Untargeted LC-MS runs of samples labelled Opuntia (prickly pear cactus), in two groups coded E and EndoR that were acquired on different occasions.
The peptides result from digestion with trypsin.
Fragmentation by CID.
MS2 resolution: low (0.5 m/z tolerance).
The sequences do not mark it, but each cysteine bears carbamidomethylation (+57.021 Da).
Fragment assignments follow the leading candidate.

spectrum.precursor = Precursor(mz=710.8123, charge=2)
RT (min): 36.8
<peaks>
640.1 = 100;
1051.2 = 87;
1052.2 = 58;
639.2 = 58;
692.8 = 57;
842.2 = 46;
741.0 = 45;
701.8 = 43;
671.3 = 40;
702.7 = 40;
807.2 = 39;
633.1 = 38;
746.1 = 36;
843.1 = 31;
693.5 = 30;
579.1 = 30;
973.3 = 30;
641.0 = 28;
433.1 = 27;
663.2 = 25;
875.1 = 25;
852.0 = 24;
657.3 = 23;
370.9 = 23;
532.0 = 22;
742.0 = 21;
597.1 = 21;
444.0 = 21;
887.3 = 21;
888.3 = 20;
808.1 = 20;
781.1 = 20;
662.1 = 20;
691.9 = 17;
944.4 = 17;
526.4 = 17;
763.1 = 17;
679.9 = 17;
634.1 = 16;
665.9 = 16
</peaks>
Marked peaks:
* 444.0 = y5
* 640.1 = y7 +PV
* 370.9 = y8++ +T
* 842.2 = y9 +T
* 973.3 = y10 +M
* 579.1 = b5
* 781.1 = b7 +TT
* 662.1 = b6-H2O
* 663.2 = b6-NH3
* 763.1 = b7-H2O
* 701.8 = prec-H2O++
* 641.0 = y7 isotope
* 843.1 = y9 isotope
Candidate peptides:
1. DGQFMTTPVSHSGG (0.90)
Matched intensity: 34% | Cleavages seen: 5 of 13 | Precursor neutral mass: 1419.610 Da | Order taken from the database: D1-F4, P8-V9, S10-G14